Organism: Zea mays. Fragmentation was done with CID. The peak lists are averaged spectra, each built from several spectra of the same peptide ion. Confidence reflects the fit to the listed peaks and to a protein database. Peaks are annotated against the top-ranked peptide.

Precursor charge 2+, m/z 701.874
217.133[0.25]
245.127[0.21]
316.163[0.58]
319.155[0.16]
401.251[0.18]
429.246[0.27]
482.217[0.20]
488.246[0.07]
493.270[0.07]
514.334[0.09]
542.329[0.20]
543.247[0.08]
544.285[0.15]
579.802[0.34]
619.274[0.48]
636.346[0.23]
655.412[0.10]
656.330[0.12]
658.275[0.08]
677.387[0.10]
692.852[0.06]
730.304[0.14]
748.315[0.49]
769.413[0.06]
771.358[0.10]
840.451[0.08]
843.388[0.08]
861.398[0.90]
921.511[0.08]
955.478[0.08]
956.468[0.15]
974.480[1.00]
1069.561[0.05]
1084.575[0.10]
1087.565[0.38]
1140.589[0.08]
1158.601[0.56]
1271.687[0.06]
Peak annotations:
m/z 217.133: a2
m/z 245.127: b2
m/z 316.163: b3
m/z 319.155: y3
m/z 401.251: a4
m/z 429.246: b4
m/z 482.217: y4
m/z 493.270: int(LLEH)
m/z 514.334: a5
m/z 542.329: b5
m/z 543.247: int(LEHY)
m/z 544.285: y9²⁺
m/z 579.802: y10²⁺
m/z 619.274: y5
m/z 636.346: y11²⁺
m/z 655.412: b6
m/z 692.852: precursor-H2O²⁺
m/z 730.304: y6-H2O
m/z 748.315: y6
m/z 843.388: y7-H2O
m/z 861.398: y7
m/z 921.511: b8
m/z 956.468: y8-H2O
m/z 974.480: y8
m/z 1069.561: y9-H2O
m/z 1084.575: b9
m/z 1087.565: y9
m/z 1140.589: y10-H2O
m/z 1158.601: y10
m/z 1271.687: y11
Proposed peptides:
  MLAILLEHYN[Deamidated]GK (confidence 99%)
Elemental formula: C64H103N15O18S
Calculated monoisotopic mass: 1401.7326 Da
Backbone bonds with an ion: 9 of 11
Stretches of unproven order: N10-K12